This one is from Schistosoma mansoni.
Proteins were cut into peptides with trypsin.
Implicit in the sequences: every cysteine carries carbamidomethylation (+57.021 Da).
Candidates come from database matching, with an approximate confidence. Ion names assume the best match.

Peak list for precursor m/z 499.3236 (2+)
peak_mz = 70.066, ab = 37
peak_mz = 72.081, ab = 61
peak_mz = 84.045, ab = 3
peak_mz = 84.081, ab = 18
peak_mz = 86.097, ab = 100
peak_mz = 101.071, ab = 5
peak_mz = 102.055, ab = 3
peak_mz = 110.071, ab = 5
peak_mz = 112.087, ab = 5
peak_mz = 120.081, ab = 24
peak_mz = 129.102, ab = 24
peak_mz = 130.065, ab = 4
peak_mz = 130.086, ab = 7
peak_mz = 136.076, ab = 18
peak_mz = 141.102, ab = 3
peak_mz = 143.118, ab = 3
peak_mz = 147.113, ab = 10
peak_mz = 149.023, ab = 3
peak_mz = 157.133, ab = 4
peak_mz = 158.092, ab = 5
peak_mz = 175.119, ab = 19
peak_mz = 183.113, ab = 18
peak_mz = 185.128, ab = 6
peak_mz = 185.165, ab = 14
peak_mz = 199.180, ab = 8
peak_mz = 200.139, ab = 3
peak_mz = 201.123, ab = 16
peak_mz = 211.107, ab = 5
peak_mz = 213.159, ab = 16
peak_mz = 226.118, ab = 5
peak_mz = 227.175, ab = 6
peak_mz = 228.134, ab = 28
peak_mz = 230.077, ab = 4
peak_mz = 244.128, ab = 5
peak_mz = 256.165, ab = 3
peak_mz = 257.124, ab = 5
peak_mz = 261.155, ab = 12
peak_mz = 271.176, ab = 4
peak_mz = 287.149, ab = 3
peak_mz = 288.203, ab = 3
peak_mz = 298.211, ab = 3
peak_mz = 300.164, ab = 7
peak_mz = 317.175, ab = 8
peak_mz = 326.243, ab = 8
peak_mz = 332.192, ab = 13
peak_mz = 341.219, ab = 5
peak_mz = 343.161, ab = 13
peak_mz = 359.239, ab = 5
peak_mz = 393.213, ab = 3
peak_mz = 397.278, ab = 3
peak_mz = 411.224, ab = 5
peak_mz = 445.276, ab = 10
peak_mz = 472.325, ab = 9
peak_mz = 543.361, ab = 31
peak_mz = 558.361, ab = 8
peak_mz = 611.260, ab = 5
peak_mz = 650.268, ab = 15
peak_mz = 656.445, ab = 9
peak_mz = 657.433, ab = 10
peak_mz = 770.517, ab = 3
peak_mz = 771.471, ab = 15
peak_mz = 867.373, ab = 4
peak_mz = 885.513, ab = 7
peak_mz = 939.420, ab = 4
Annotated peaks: 72.081 imm. V; 84.081 imm. K-NH3; 86.097 imm. L/I; 101.071 a2; 129.102 y1-H2O; 130.086 y1-NH3; 147.113 y1; 200.139 a3; 228.134 b3; 244.128 y2-NH3; 261.155 y2; 298.211 int. ILA; 326.243 int. LVI; 332.192 y3; 341.219 b4; 397.278 int. VILA; 445.276 y4; 558.361 y5; 657.433 y6; 770.517 y7
Proposed sequence: GAVLVILANK
P(correct): 99%
Molecular formula: C46H84N12O12
Calculated mass: 996.6332 Da
Error: -0.5 ppm
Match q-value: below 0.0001
Taxon: Schistosoma mansoni
Neutral mass: 996.633 Da
Order taken from the database: G1-V3
Further peaks fit a co-eluting peptide: LNDIALAIR/2 at m/z 499.80, with 175.119 y1; 288.203 y2; 343.161 b3; 359.239 y3; 472.325 y4; 543.361 y5; 656.445 y6; 771.471 y7; 885.513 y8